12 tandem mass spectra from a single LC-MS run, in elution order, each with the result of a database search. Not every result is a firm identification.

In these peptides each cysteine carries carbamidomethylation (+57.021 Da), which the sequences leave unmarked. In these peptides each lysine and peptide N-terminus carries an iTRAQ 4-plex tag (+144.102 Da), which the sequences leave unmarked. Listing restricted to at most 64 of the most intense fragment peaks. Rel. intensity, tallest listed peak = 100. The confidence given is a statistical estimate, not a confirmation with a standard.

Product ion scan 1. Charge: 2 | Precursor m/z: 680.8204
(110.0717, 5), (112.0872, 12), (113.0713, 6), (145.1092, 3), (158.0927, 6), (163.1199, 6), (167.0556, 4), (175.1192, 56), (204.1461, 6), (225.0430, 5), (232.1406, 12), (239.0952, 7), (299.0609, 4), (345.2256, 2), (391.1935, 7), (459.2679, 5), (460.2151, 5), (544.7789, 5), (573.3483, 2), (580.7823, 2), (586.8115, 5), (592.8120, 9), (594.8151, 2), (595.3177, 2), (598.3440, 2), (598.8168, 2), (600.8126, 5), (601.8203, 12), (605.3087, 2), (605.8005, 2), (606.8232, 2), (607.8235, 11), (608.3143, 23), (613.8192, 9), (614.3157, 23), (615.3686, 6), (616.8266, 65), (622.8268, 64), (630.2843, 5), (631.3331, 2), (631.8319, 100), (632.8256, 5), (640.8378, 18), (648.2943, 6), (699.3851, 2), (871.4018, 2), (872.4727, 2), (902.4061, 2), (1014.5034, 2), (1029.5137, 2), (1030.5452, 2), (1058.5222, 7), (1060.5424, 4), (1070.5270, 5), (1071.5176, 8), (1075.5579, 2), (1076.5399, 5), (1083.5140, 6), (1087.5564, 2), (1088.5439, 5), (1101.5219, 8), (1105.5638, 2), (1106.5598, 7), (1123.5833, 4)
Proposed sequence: SINRTSS(+79.97)SER - very likely; alternatively SINRTS(+79.97)SSER - long shot
Localization is not certain.
Elemental formula: C47[13C]3H90N18[15N]O23P | Protein match: Echinoderm microtubule-associated protein-like 1 (Eml1, Q05BC3)
Identified fragments, assuming the first: 112.0872 -> R-NH3 immonium, 145.1092 -> intact tag, 158.0927 -> y1-NH3, 175.1192 -> y1, 204.1461 -> a1, 232.1406 -> b1, 345.2256 -> b2, 391.1935 -> y3, 459.2679 -> b3, 460.2151 -> y4-H3PO4, 544.7789 -> b9-H3PO4++, 598.3440 -> b4-NH3, 615.3686 -> b4, 631.8319 -> parent-H3PO4++, 648.2943 -> y6-H3PO4, 699.3851 -> b5-NH3, 872.4727 -> b7-H3PO4, 1088.5439 -> b9-H3PO4

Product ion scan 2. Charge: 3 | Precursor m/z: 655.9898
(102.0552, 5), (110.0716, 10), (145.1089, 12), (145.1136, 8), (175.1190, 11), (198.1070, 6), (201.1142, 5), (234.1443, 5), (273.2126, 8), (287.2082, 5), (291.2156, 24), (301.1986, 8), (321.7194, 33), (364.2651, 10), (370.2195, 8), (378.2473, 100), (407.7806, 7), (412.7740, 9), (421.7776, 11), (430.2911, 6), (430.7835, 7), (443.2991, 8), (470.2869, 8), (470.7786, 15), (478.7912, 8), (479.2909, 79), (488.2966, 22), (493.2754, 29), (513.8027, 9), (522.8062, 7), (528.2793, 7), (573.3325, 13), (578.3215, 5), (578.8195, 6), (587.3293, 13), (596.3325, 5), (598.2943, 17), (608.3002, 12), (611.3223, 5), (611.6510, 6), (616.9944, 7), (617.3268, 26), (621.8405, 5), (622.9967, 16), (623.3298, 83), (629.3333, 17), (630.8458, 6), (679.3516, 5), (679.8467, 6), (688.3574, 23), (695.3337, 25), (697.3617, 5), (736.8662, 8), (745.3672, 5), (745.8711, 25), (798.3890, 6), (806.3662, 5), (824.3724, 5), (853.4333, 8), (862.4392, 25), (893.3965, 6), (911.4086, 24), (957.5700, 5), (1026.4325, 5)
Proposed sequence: RKS(+79.97)LSDSESDDSK - very likely; alternatively RKSLS(+79.97)DSESDDSK - long shot
Localization is not certain.
Elemental formula: C68[13C]9H133N21[15N]3O33P | Protein match: Chromobox protein homolog 3 (Cbx3, P23198)
Identified fragments, assuming the first: 102.0552 -> E immonium, 145.1089 -> intact tag, 273.2126 -> a1, 287.2082 -> b2++, 291.2156 -> y1, 321.7194 -> b3-H3PO4++, 378.2473 -> y2, 421.7776 -> b5-H3PO4++, 479.2909 -> b6-H3PO4++, 493.2754 -> y3, 522.8062 -> b7-H3PO4++, 528.2793 -> b6++, 587.3293 -> b8-H3PO4++, 608.3002 -> y4, 623.3298 -> parent-H3PO4+++, 630.8458 -> b9-H3PO4++, 688.3574 -> b10-H3PO4++, 695.3337 -> y5, 745.8711 -> b11-H3PO4++, 806.3662 -> y6-H2O, 824.3724 -> y6, 893.3965 -> y7-H2O, 911.4086 -> y7, 957.5700 -> b6-H3PO4, 1026.4325 -> y8

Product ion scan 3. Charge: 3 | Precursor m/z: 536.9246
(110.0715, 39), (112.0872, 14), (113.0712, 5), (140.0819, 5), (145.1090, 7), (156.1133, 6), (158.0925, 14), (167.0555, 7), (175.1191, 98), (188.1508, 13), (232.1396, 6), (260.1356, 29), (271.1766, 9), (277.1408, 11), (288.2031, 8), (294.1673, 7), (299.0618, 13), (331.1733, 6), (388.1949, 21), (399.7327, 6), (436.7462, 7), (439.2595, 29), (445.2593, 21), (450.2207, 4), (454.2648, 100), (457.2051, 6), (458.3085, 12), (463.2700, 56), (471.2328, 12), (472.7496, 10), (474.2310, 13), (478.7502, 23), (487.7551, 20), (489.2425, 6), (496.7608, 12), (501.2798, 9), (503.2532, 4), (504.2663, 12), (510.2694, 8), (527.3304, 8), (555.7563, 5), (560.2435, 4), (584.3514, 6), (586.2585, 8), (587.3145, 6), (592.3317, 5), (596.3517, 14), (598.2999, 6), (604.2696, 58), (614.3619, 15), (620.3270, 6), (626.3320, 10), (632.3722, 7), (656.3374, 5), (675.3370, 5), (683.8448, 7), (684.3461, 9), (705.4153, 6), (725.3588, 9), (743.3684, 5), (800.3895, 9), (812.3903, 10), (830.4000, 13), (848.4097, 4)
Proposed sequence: DAGTDHRSS(+79.97)GIIR - likely; alternatively DAGTDHRS(+79.97)SGIIR - long shot
Localization is not certain.
Protein match: Tight junction protein 1 (Tjp1, P39447)
Identified fragments, assuming the first: 110.0715 -> H immonium, 112.0872 -> R-NH3 immonium, 145.1090 -> intact tag, 158.0925 -> y1-NH3, 175.1191 -> y1, 232.1396 -> a1, 260.1356 -> b1, 271.1766 -> y2-NH3, 288.2031 -> y2, 294.1673 -> int. HR, 331.1733 -> b2, 388.1949 -> b3, 454.2648 -> y8-H3PO4++, 458.3085 -> y4, 471.2328 -> b4-H2O, 489.2425 -> b4, 503.2532 -> y8++, 504.2663 -> parent-H3PO4+++, 527.3304 -> y5-H3PO4, 555.7563 -> b10-H3PO4++, 586.2585 -> b5-H2O, 604.2696 -> b5, 614.3619 -> y6-H3PO4, 626.3320 -> y12-H3PO4++

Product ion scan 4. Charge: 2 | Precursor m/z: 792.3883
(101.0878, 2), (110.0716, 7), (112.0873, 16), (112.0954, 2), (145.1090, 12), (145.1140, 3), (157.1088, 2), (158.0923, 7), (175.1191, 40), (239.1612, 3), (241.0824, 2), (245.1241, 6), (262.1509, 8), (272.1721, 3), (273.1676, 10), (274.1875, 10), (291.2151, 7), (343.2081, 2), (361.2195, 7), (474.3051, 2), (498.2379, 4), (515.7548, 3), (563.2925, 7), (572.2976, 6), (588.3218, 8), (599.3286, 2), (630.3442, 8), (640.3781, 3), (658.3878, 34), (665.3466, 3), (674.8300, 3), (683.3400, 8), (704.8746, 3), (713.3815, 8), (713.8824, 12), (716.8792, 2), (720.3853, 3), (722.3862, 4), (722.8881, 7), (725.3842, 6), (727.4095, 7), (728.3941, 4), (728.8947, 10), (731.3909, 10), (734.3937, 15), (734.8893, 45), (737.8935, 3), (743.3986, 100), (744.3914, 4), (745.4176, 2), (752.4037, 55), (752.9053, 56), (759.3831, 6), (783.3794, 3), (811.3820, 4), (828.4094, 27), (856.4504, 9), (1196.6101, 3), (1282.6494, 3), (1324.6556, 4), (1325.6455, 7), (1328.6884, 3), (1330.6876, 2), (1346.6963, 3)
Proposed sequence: QGSGRES(+79.97)PSLVSR - near certain
Elemental formula: C58[13C]3H107N21[15N]O25P | Protein match: Ataxin-2-like protein (Atxn2l, Q7TQH0)
Identified fragments: 112.0873 -> R-NH3 immonium, 145.1090 -> intact tag, 157.1088 -> y1-H2O, 158.0923 -> y1-NH3, 175.1191 -> y1, 245.1241 -> y2-NH3, 262.1509 -> y2, 273.1676 -> b1, 343.2081 -> y3-H2O, 361.2195 -> y3, 474.3051 -> y4, 563.2925 -> b10-H3PO4++, 630.3442 -> b5, 640.3781 -> y6-H2O, 658.3878 -> y6, 727.4095 -> y7-H3PO4, 731.3909 -> a6, 743.3986 -> parent-H3PO4++, 759.3831 -> b6, 783.3794 -> parent-H2O++, 828.4094 -> b7-H3PO4, 856.4504 -> y8-H3PO4

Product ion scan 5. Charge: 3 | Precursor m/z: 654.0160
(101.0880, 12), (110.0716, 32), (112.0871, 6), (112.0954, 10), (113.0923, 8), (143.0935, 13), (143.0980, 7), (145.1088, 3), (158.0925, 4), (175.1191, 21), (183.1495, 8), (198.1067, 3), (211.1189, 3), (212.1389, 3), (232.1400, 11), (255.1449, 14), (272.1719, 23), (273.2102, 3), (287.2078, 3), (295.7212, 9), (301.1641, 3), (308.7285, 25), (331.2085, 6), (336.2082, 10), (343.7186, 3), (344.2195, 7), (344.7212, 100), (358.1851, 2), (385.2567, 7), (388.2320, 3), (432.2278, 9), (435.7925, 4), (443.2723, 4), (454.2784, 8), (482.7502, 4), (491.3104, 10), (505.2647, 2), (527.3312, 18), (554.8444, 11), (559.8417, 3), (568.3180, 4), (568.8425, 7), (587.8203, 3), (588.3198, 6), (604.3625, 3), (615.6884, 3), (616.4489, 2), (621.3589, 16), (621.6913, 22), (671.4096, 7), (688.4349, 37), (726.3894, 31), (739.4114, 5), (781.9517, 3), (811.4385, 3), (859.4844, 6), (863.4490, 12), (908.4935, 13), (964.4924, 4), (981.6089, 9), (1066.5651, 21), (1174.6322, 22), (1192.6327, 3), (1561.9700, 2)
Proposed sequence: RKDPLTHASNS(+79.97)LPR - very likely
Elemental formula: C75[13C]6H139N26[15N]2O26P | Protein match: Spastin (Spast, Q9QYY8)
Identified fragments: 110.0716 -> H immonium, 112.0871 -> R-NH3 immonium, 145.1088 -> intact tag, 158.0925 -> y1-NH3, 175.1191 -> y1, 255.1449 -> y2-NH3, 272.1719 -> y2, 287.2078 -> b2++, 336.2082 -> b3-NH3++, 344.7212 -> b3++, 385.2567 -> y3, 388.2320 -> int. KD, 432.2278 -> y8-H3PO4++, 454.2784 -> y4-H3PO4, 482.7502 -> y9-H3PO4++, 491.3104 -> b6-H2O++, 559.8417 -> b7-H2O++, 568.3180 -> y5-H3PO4, 568.8425 -> b7++, 587.8203 -> y11-H3PO4++, 604.3625 -> b8++, 621.3589 -> parent-H3PO4+++, 621.6913 -> parent-H3PO4+++ 13C, 671.4096 -> b3-NH3, 688.4349 -> b3, 726.3894 -> y7-H3PO4, 739.4114 -> b11-H3PO4++, 863.4490 -> y8-H3PO4, 964.4924 -> y9-H3PO4, 981.6089 -> b6-H2O, 1174.6322 -> y11-H3PO4

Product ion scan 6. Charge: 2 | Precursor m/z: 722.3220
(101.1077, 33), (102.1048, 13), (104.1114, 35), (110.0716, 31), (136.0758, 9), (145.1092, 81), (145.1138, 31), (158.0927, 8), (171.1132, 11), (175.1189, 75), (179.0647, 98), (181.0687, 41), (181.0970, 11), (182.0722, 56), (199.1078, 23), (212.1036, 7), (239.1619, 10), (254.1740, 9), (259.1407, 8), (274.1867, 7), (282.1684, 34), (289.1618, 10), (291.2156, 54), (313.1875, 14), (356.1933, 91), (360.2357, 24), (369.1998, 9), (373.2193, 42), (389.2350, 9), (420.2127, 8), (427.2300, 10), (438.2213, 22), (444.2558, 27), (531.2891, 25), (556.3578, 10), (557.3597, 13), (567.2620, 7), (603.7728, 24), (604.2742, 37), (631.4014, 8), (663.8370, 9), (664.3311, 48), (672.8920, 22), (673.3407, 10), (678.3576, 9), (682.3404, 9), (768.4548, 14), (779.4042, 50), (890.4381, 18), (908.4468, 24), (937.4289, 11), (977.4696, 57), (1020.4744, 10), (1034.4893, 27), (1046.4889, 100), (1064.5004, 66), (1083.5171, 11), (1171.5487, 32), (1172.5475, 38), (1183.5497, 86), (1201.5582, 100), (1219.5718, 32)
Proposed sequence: HSS(+79.97)ETFSAPTR - near certain
Elemental formula: C55[13C]3H91N17[15N]O23P | Protein match: Insulin receptor substrate 1 (Irs1, P35569)
Identified fragments: 110.0716 -> H immonium, 145.1092 -> intact tag, 158.0927 -> y1-NH3, 175.1189 -> y1, 254.1740 -> a1, 259.1407 -> y2-NH3, 282.1684 -> b1, 356.1933 -> y3-NH3, 369.1998 -> b2, 373.2193 -> y3, 427.2300 -> y4-NH3, 438.2213 -> b3-H3PO4, 444.2558 -> y4, 531.2891 -> y5, 567.2620 -> b4-H3PO4, 673.3407 -> parent-H3PO4++, 678.3576 -> y6, 779.4042 -> y7, 890.4381 -> y8-H2O, 908.4468 -> y8, 977.4696 -> y9-H3PO4, 1064.5004 -> y10-H3PO4, 1171.5487 -> b10-H3PO4, 1172.5475 -> b10-H3PO4 13C

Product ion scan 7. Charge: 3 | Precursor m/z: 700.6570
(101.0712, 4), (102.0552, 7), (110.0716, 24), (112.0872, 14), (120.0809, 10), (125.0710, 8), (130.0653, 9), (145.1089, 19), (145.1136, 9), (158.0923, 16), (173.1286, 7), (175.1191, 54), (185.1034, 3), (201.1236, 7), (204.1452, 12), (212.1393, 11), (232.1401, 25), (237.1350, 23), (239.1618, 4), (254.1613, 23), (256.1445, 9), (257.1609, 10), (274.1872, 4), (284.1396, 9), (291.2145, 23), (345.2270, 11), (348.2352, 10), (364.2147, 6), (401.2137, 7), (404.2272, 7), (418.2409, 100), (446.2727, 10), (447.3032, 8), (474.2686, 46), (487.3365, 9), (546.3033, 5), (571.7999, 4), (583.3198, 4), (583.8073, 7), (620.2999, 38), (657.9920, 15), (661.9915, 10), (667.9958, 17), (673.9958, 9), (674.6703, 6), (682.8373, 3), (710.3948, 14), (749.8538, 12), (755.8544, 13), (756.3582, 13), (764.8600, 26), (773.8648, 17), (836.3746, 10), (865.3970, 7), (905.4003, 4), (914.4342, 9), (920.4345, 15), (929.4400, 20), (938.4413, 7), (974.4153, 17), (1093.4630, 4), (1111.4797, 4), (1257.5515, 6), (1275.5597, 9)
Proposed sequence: SLEPRPWSS(+79.97)TDSDGSVR - likely; alternatively SLEPRPWS(+79.97)STDSDGSVR - long shot
Localization is not certain.
Protein match: R3H domain-containing protein 2 (R3hdm2, Q80TM6)
Identified fragments, assuming the first: 102.0552 -> E immonium, 112.0872 -> R-NH3 immonium, 145.1089 -> intact tag, 158.0923 -> y1-NH3, 175.1191 -> y1, 204.1452 -> a1, 232.1401 -> b1, 254.1613 -> int. PR, 256.1445 -> int. PW-CO, 257.1609 -> y2-NH3, 274.1872 -> y2, 284.1396 -> int. PW, 345.2270 -> b2, 364.2147 -> b5++, 401.2137 -> y4-NH3, 404.2272 -> b6-NH3++, 418.2409 -> y4, 446.2727 -> a3, 474.2686 -> b3, 583.8073 -> b9-H3PO4++, 620.2999 -> y6, 667.9958 -> parent-H3PO4+++, 710.3948 -> b5-NH3, 764.8600 -> y14-H3PO4++, 836.3746 -> y8, 905.4003 -> y9-H3PO4, 914.4342 -> b16-H3PO4++, 1275.5597 -> y12-H3PO4

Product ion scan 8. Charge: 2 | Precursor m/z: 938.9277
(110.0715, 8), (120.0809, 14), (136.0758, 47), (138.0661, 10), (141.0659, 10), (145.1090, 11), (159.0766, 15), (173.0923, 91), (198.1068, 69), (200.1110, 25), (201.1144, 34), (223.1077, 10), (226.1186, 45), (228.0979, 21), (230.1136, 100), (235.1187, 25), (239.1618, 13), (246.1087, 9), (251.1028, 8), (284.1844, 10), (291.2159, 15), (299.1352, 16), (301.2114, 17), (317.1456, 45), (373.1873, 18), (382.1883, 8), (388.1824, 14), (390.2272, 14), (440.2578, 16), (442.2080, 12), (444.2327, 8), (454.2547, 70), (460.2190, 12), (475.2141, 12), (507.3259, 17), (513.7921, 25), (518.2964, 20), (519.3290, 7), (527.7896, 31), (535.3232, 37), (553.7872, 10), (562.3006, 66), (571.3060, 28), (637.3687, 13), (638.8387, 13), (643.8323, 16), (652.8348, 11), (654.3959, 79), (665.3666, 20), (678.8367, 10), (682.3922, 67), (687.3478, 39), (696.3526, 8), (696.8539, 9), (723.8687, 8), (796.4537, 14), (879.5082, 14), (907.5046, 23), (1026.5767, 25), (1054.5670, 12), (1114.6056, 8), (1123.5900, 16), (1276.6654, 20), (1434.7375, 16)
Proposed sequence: RPHFPQFSYSASGT(+79.97)A - likely; alternatively RPHFPQFSYS(+79.97)ASGTA - long shot; alternatively RPHFPQFSYSAS(+79.97)GTA - long shot
Localization is not certain.
Protein match: RAC-alpha serine/threonine-protein kinase (Akt1, P31750)
Identified fragments, assuming the first: 110.0715 -> H immonium, 120.0809 -> F immonium, 136.0758 -> Y immonium, 141.0659 -> int. SA-H2O, 145.1090 -> intact tag, 159.0766 -> int. SA, 173.0923 -> y2-H3PO4, 223.1077 -> int. SY-CO, 226.1186 -> int. PQ, 228.0979 -> int. SAS-H2O, 230.1136 -> y3-H3PO4, 235.1187 -> int. PH, 246.1087 -> int. SAS, 251.1028 -> int. SY, 301.2114 -> b1, 317.1456 -> y4-H3PO4, 373.1873 -> int. FPQ, 382.1883 -> int. PHF, 388.1824 -> y5-H3PO4, 460.2190 -> int. PQFS, 475.2141 -> y6-H3PO4, 507.3259 -> a3, 518.2964 -> b3-NH3, 527.7896 -> b7++, 535.3232 -> b3, 562.3006 -> b8-H2O++, 571.3060 -> b8++, 643.8323 -> b9-H2O++, 652.8348 -> b9++, 654.3959 -> a4, 665.3666 -> b4-NH3, 682.3922 -> b4, 687.3478 -> b10-H2O++, 696.3526 -> b10++, 696.8539 -> b10++ 13C, 879.5082 -> a6, 907.5046 -> b6, 1026.5767 -> a7, 1054.5670 -> b7, 1123.5900 -> b8-H2O

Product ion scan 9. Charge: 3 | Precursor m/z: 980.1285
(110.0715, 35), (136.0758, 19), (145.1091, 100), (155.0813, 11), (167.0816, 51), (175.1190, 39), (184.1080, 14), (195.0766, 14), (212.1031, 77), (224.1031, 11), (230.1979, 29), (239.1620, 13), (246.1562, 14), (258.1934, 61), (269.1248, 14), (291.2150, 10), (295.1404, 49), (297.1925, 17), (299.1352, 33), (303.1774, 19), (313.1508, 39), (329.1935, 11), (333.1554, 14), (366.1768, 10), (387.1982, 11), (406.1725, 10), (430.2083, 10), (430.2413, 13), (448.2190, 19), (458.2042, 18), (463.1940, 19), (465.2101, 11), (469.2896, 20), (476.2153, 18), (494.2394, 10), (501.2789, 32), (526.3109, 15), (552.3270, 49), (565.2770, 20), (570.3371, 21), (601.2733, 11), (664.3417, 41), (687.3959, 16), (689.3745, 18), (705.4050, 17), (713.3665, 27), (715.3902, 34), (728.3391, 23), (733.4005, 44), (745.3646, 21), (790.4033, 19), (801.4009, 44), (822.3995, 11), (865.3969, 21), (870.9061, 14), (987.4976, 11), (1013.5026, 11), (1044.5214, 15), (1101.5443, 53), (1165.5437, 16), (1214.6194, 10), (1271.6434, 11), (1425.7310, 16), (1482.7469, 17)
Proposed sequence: LPNTYPNS(+79.97)PSPGPGGLGGSVHYATM(+15.99)AR - very likely; alternatively LPNTYPNSPS(+79.97)PGPGGLGGSVHYATM(+15.99)AR - long shot
Localization is not certain.
Elemental formula: C122[13C]3H193N35[15N]O42PS | Protein match: Dedicator of cytokinesis protein 7 (Dock7, Q8R1A4)
Identified fragments, assuming the first: 110.0715 -> H immonium, 136.0758 -> Y immonium, 145.1091 -> intact tag, 175.1190 -> y1, 212.1031 -> int. GPG, 230.1979 -> a1, 246.1562 -> y2, 258.1934 -> b1, 269.1248 -> int. GPGG, 295.1404 -> int. PNT-H2O, 313.1508 -> int. PNT, 329.1935 -> y3-CH4SO, 366.1768 -> int. PGPGG, 430.2413 -> y4-CH4SO, 469.2896 -> b3, 476.2153 -> int. PNTY, 494.2394 -> y4, 501.2789 -> y5-CH4SO, 552.3270 -> b4-H2O, 565.2770 -> y5, 570.3371 -> b4, 664.3417 -> y6-CH4SO, 705.4050 -> a5, 713.3665 -> y15-CH4SO++, 715.3902 -> b5-H2O, 728.3391 -> y6, 733.4005 -> b5, 745.3646 -> y15++, 790.4033 -> y17-CH4SO++, 801.4009 -> y7-CH4SO, 822.3995 -> y17++, 865.3969 -> y7, 987.4976 -> y9-CH4SO, 1044.5214 -> y10-CH4SO, 1101.5443 -> y11-CH4SO, 1165.5437 -> y11, 1271.6434 -> y13-CH4SO, 1425.7310 -> y15-CH4SO, 1482.7469 -> y16-CH4SO

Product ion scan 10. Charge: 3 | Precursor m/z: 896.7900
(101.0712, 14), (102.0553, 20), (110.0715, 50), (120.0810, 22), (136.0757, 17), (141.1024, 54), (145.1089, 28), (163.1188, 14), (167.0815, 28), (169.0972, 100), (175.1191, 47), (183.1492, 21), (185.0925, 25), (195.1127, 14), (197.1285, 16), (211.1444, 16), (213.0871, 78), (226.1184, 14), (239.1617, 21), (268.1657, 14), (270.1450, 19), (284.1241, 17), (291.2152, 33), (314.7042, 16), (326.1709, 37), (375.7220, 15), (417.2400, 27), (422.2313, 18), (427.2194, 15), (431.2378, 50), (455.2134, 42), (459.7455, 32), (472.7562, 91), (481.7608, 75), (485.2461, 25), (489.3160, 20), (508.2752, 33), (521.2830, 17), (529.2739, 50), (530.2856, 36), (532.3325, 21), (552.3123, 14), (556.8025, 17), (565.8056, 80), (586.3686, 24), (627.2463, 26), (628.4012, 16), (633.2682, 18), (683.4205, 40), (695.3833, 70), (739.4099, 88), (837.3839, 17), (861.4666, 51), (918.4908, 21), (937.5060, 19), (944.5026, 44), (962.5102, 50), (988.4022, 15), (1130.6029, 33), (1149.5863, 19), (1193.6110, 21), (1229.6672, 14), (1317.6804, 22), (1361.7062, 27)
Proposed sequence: KDNSQTPAVPAPDLEPIPSTS(+79.97)R - toss-up; alternatively KDNSQTPAVPAPDLEPIPS(+79.97)TSR - long shot; alternatively KDNSQTPAVPAPDLEPIPST(+79.97)SR - long shot
Localization is not certain.
Protein match: Multiple PDZ domain protein (Mpdz, Q8VBX6)
Identified fragments, assuming the first: 101.0712 -> Q immonium, 102.0553 -> E immonium, 141.1024 -> int. PA-CO, 145.1089 -> intact tag, 167.0815 -> int. PS-H2O, 169.0972 -> int. PA, 175.1191 -> y1, 183.1492 -> int. PI-CO, 185.0925 -> int. PS, 197.1285 -> int. VP, 211.1444 -> int. PI, 213.0871 -> int. PD, 268.1657 -> int. PAV, 270.1450 -> int. TPA, 284.1241 -> int. APD, 326.1709 -> int. PDL, 422.2313 -> b5-H2O++, 431.2378 -> b5++, 455.2134 -> int. PDLE, 472.7562 -> b6-H2O++, 481.7608 -> b6++, 521.2830 -> b7-H2O++, 529.2739 -> y5-H3PO4, 530.2856 -> b7++, 532.3325 -> b2, 556.8025 -> b8-H2O++, 565.8056 -> b8++, 627.2463 -> y5, 739.4099 -> y7-H3PO4, 837.3839 -> y7, 861.4666 -> b5, 944.5026 -> b6-H2O, 962.5102 -> b6, 1130.6029 -> b8, 1193.6110 -> y11-H3PO4, 1229.6672 -> b9, 1361.7062 -> y13-H3PO4

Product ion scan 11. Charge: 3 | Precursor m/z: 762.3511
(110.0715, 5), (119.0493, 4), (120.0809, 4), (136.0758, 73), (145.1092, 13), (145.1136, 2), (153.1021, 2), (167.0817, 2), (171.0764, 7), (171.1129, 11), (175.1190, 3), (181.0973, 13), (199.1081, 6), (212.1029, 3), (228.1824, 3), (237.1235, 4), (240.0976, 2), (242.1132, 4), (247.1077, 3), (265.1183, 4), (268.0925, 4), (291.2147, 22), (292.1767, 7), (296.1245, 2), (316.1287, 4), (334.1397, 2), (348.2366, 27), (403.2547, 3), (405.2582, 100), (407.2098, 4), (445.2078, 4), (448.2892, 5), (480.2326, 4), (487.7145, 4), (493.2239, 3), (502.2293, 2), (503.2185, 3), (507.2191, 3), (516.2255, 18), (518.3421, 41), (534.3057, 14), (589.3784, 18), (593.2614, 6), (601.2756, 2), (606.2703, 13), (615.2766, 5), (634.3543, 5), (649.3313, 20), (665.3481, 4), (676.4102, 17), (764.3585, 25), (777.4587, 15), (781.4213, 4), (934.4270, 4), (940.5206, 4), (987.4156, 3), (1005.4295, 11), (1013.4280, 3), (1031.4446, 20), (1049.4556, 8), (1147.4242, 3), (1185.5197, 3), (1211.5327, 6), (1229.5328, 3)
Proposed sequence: FLEDDTS(+79.97)DPTYTSALGGK - toss-up; alternatively FLEDDT(+79.97)SDPTYTSALGGK - toss-up
Localization is not certain.
Protein match: Ephrin type-B receptor 2 (Ephb2, P54763)
Identified fragments, assuming the first: 120.0809 -> F immonium, 136.0758 -> Y immonium, 145.1092 -> intact tag, 171.1129 -> int. LG, 181.0973 -> int. PT-H2O, 199.1081 -> int. PT, 237.1235 -> int. TY-CO, 247.1077 -> int. TY-H2O, 265.1183 -> int. TY, 291.2147 -> y1, 292.1767 -> b1, 348.2366 -> y2, 405.2582 -> b2, 518.3421 -> y4, 534.3057 -> b3, 589.3784 -> y5, 649.3313 -> b4, 676.4102 -> y6, 764.3585 -> b5, 777.4587 -> y7, 934.4270 -> b7-H3PO4, 940.5206 -> y8, 1049.4556 -> b8-H3PO4, 1147.4242 -> b8

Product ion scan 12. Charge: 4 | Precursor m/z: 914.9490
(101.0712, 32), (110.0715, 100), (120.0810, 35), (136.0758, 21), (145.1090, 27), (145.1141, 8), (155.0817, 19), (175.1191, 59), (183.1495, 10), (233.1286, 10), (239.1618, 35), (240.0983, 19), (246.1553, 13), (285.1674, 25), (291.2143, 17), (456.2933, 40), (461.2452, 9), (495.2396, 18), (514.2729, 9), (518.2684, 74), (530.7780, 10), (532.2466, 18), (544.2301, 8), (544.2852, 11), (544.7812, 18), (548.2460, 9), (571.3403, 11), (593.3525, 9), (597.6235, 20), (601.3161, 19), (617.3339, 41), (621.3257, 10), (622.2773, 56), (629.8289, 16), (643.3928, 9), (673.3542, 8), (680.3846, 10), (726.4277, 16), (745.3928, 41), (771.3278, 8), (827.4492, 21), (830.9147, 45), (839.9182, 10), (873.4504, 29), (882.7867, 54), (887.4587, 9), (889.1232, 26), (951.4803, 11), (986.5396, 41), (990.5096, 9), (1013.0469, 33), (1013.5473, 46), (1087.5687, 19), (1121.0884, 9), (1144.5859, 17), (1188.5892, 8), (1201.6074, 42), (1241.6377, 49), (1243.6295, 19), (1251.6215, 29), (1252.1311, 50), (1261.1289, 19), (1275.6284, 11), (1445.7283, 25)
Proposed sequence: AS(+79.97)PHAT(+79.97)PSTLHFPTSPIIQQPGPYFSHPAIR - likely
Identified fragments: 101.0712 -> Q immonium, 110.0715 -> H immonium, 120.0810 -> F immonium, 136.0758 -> Y immonium, 145.1090 -> intact tag, 175.1191 -> y1, 285.1674 -> b2-H3PO4, 456.2933 -> y4, 544.2852 -> y9++, 593.3525 -> y5, 621.3257 -> y11++, 680.3846 -> y6, 771.3278 -> b6-H3PO4, 827.4492 -> y7, 990.5096 -> y8, 1087.5687 -> y9, 1144.5859 -> y10, 1241.6377 -> y11

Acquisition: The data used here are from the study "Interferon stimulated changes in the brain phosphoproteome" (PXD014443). The sample derives from Mus musculus. The study asks how type I interferon (IFN-α) changes protein phosphorylation in the brain. Primary mouse microglia and astrocytes were treated with IFN-α for 0, 5, 15 and 30 min, and cerebella of transgenic GIFN39 mice with brain-targeted IFN-α production were compared with wild-type mice. Conditions were multiplexed with isobaric labels, and peptides were split into phospho-enriched and non-phosphorylated populations with HILIC fractionation. The sample: material: primary astrocytes; extract: singly phosphorylated peptides; fraction: 2. Proteolysis was carried out with trypsin. Instrument used: Q Exactive.